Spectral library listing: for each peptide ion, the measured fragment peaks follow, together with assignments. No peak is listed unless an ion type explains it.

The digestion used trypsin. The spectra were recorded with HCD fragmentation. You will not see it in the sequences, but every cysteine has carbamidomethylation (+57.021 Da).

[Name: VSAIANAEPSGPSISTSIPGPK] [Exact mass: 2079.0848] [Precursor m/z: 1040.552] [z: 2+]
1709.8710:8 y18
1638.8250:9 y17
1524.7898:9 y16
1453.7549:17 y15
1435.7531:6 y15-H2O
1324.7125:100 y14
1306.7047:5 y14-H2O
1227.6669:5 y13
1140.6245:9 y12
1083.6069:8 y11
786.4378:14 y8
756.3914:5 b8
739.3647:6 b8-NH3
738.3831:3 b8-H2O
727.3694:3 y15++
699.4109:3 y7
662.8586:8 y14++
627.3514:9 b7
610.3196:7 b7-NH3
598.3616:4 y6
556.3116:4 b6
539.2850:13 b6-NH3
442.2729:4 b5
426.1969:5 internal PSGPS
398.2408:56 y4
386.1658:5 internal ANAE
371.2312:5 b4
343.2347:9 a4
343.1970:9 internal SAIA
315.1300:4 internal NAE
301.1873:6 y3
272.1616:7 internal SAI
258.1453:12 b3
257.1247:5 internal ANA
244.1654:8 y2
240.1345:19 b3-H2O
186.0876:6 internal AN
185.1291:3 internal AI
169.0975:6 b2-H2O
Match confidence: 99%

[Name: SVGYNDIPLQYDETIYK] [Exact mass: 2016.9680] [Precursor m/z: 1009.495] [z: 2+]
1611.7926:10 y13
1497.7478:8 y12
1383.7334:7 y11 13C
1382.7253:6 y11
1269.6377:100 y10
1059.5099:5 y8
942.4586:8 b9-NH3
931.4410:9 y7
829.3767:14 b8-NH3
768.3820:6 y6
653.3486:10 y5
636.2641:9 b6
635.3224:4 y10++
619.2419:9 b6-NH3
618.2538:4 b6-H2O
617.2931:8 internal PLQYD
524.3110:8 y4
504.2082:5 b5-NH3
502.2678:4 internal PLQY
450.1635:27 internal GYND
393.1387:13 internal YND
343.1617:5 internal NDI
339.2029:16 internal PLQ
335.1367:7 internal GYN
310.1766:12 y2
278.1143:4 internal YN
244.1302:13 b3
230.0775:14 internal ND
221.0927:8 internal GY
193.0976:10 internal GY-CO
187.1081:11 b2
159.1129:14 a2
Match confidence: 99%